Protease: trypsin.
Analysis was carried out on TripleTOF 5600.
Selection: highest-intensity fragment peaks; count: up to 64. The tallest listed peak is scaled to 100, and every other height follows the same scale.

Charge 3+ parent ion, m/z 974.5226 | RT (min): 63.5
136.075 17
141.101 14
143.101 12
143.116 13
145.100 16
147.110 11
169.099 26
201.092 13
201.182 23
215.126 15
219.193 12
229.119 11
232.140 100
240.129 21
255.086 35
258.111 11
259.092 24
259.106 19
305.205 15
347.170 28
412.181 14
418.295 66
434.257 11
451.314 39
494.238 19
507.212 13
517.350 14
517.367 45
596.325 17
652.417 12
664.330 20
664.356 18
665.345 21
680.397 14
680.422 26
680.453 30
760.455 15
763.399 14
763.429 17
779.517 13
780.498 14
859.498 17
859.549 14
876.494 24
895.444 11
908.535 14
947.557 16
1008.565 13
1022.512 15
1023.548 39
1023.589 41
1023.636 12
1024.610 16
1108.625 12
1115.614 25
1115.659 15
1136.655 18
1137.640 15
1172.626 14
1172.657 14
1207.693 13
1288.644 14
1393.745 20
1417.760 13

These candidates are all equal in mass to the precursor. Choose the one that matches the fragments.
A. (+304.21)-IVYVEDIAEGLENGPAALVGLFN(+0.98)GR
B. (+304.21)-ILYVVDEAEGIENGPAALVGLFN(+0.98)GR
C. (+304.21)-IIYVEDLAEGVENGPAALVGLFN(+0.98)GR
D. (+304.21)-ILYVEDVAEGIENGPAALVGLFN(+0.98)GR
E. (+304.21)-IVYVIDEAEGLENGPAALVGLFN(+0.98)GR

Choice A ((+304.21)-IVYVEDIAEGLENGPAALVGLFN(+0.98)GR). Series b and y, matched ions: 16 for A, 12 for B, 9 for C, 12 for D and 14 for E.

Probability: 0.99
Peak labels:
mz,ion
136.075,Imm-Y
232.140,y2
347.170,y3
418.295,b1
494.238,y4
517.367,b2
664.330,y6
680.422,b3
763.399,y7
876.494,y8
908.535,b5
1023.548,b6
1115.614,y11
1136.655,b7
1172.657,y12
1207.693,b8
1393.745,b10